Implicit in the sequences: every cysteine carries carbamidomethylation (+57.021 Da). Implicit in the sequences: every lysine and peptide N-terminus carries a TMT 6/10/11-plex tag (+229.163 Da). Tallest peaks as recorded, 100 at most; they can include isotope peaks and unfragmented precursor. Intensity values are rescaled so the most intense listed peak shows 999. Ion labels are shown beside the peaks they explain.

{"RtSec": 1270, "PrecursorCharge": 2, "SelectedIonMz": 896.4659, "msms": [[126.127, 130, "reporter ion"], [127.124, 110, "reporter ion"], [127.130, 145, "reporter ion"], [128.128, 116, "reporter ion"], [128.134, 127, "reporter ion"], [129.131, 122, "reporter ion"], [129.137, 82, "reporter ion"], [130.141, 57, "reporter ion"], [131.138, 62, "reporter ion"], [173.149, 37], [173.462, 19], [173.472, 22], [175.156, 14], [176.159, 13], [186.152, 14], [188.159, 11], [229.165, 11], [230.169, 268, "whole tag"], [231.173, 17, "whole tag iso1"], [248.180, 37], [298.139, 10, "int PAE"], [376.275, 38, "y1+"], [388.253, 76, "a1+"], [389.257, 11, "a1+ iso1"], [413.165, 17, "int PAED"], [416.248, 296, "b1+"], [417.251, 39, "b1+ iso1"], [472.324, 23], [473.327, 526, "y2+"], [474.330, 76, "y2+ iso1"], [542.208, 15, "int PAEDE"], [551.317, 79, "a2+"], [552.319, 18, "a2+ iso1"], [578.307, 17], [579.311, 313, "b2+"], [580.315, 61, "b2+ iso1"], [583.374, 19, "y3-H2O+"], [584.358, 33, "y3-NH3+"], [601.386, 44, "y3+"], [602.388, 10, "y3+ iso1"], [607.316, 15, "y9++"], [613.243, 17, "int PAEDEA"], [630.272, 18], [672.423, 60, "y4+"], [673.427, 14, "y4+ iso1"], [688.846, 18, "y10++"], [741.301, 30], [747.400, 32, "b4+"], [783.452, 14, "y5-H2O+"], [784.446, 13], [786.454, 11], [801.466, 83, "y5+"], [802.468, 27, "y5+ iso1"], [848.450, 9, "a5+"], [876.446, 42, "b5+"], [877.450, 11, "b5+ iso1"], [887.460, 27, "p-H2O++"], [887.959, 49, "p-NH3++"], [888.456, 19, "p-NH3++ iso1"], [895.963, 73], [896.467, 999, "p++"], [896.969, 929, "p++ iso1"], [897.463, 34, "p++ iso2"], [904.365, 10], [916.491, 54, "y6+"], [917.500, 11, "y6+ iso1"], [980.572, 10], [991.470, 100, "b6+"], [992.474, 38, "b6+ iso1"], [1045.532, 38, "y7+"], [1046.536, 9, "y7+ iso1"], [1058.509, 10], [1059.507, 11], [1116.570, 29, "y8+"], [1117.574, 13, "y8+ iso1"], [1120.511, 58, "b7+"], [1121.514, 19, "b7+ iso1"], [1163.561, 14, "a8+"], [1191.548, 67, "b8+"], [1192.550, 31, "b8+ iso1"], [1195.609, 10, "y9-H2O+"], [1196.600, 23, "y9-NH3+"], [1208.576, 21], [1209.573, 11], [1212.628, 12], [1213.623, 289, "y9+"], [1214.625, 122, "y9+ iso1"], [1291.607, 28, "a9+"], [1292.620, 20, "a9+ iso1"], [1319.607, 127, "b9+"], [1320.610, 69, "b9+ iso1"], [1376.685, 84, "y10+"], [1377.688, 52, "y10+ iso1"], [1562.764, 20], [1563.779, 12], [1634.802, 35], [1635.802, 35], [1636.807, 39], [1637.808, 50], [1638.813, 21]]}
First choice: WYPAEDEAQPK (confidence 99%)
Mods: only the fixed ones
Calculated monoisotopic mass: 1790.9245 Da
Protein match: 60S ribosomal protein L6 (CTHT_0009640, G0S0D6)
Residues: 27-37
Measured neutral mass: 1790.917 Da
Stretches of unproven order: none

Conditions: The sample was sourced from Thermochaetoides thermophila. Recorded for this sample: strain: CGMCC 3.17990; material: mycelium; medium: CCM medium; time: 3 days growth; temperature: 30, 50 and 55 °C mixed in one TMT set; fraction: 7. Protease: trypsin. Instrument: Q Exactive Plus (fragmentation by HCD).